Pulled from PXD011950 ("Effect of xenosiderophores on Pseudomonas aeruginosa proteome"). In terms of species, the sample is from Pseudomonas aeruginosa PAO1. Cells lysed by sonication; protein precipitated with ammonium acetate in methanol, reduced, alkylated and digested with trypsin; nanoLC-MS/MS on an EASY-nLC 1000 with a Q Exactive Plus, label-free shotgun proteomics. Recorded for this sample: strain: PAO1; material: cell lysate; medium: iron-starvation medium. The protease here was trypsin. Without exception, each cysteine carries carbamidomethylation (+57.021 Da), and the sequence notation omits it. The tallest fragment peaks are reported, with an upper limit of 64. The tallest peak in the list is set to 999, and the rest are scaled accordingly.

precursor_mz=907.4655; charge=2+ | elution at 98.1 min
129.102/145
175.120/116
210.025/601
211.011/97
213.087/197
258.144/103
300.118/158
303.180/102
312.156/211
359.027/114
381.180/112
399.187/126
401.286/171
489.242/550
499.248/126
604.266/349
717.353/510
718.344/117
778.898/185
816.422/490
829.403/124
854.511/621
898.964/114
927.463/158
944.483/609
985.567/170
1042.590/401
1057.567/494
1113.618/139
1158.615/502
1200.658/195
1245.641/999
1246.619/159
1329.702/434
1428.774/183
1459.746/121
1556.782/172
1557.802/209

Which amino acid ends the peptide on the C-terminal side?
It is arginine (R).

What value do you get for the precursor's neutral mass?
1812.916 Da, the result of (m/z minus 1.00728) times 2.

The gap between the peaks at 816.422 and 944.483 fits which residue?
The separation is 128.061, consistent with glutamine (Q) at residue mass 128.059.

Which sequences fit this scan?
VASPDVSTLQVLDGEQR 99%

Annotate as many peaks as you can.
175.120 -> y1+, 303.180 -> y2+, 489.242 -> y4+, 604.266 -> y5+, 717.353 -> y6+, 816.422 -> y7+, 944.483 -> y8+, 1057.567 -> y9+, 1158.615 -> y10+, 1245.641 -> y11+, 1459.746 -> y13+, 1556.782 -> y14+, 778.898 -> y14++, 258.144 -> b3+, 927.463 -> y8-NH3+, 898.964 -> prec-NH3++, 213.087 -> int(PD), 300.118 -> int(SPD), 312.156 -> int(PDV), 399.187 -> int(SPDV)
Apparently also in the isolation window: KQEVESAGPTTIGDLIR [z=2] - 401.286 -> y3+, 829.403 -> b8+, 985.567 -> y9+, 1042.590 -> y10+, 1200.658 -> y12+, 1329.702 -> y13+, 1428.774 -> y14+